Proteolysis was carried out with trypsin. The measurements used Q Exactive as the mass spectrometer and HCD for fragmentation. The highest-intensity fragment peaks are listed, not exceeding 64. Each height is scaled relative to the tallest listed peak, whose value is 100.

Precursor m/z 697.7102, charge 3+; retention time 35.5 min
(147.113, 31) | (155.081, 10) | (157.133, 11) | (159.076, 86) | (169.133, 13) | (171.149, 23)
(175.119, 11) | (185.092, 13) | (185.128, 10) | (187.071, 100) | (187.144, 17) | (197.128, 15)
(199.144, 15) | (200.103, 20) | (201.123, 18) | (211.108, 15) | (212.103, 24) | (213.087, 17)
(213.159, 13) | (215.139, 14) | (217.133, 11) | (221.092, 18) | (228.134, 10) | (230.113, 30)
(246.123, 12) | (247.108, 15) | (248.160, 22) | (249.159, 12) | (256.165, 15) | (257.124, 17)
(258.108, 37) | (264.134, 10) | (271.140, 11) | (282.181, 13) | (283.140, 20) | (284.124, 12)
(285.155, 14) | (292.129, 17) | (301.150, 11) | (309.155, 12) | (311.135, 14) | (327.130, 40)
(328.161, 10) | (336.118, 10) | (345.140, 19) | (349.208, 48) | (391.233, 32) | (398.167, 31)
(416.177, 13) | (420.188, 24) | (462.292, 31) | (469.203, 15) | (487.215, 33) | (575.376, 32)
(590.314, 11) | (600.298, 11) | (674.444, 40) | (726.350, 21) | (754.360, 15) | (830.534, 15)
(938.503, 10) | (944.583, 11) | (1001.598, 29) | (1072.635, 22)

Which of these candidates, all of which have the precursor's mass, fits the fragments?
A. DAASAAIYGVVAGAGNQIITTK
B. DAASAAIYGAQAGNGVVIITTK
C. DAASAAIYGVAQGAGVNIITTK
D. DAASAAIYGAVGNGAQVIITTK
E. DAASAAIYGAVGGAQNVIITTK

Result: B, DAASAAIYGAQAGNGVVIITTK. Totals of matched b and y ions: 11 for A, 16 for B, 11 for C, 12 for D and 12 for E.

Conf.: 0.99
Peak annotations: y1 (147.113), int(AI-CO) (157.133), a2 (159.076), int(VV-CO) (171.149), int(AI) (185.128), b2 (187.071), int(IT-CO) (187.144), int(IT-H2O) (197.128), int(VV) (199.144), int(AQ) (200.103), int(VI) (213.159), int(IT) (215.139), int(YG) (221.092), a3 (230.113), y2 (248.160), int(AAI) (256.165), int(GAQ) (257.124), b3 (258.108), int(AQA) (271.140), int(YGA) (292.129), int(AASA) (301.150), b4-H2O (327.130), int(GAQA) (328.161), b4 (345.140), y3 (349.208), b5-H2O (398.167), b5 (416.177), int(YGAQ) (420.188), y4 (462.292), b6-H2O (469.203), b6 (487.215), y5 (575.376), b7 (600.298), y6 (674.444), y8 (830.534), y9 (944.583), y10 (1001.598), y11 (1072.635)